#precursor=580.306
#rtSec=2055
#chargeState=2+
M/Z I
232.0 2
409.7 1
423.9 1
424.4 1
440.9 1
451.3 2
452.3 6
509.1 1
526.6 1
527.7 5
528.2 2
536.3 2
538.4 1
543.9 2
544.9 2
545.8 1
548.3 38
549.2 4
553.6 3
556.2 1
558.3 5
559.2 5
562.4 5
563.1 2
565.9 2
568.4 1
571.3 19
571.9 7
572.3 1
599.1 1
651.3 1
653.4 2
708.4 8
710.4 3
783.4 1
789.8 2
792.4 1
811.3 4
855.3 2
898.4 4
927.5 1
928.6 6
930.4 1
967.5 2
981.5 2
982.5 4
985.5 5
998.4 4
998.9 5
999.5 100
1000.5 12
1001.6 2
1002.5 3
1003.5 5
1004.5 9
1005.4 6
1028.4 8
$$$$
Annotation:
| m/z | ion |
|---|---|
| 708.4 | y8 |
| 452.3 | b1 |
| 653.4 | b4 |
| 710.4 | b5 |
| 811.3 | b6 |
| 898.4 | b7 |
| 985.5 | b8 |
| 548.3 | b3-H2O |
| 571.3 | prec-H2O 2+ |
| 549.2 | b3-H2O isotope |
Candidates, best first: {"(+304.21)-FGGSGTSSR": "secure, 99%"}
Chemical formula: C42[13C]7H79N13[15N]2O17 | Monoisotopic mass: 1158.5954 Da | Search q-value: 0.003 | Protein match: Vimentin (Vim, P20152) | Protein's organism: Mus musculus | Stretches of unproven order: G2-S4

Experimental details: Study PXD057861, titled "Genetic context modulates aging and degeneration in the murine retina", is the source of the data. Derived from Mus musculus. The sample: material: retina; mixed conditions: nine mouse strains at 4, 12 and 18 months, both sexes, plus pooled carrier channel. Proteolysis: trypsin. Recorded with CID fragmentation (instrument: Orbitrap Eclipse). Fragment tolerance: 0.5 m/z.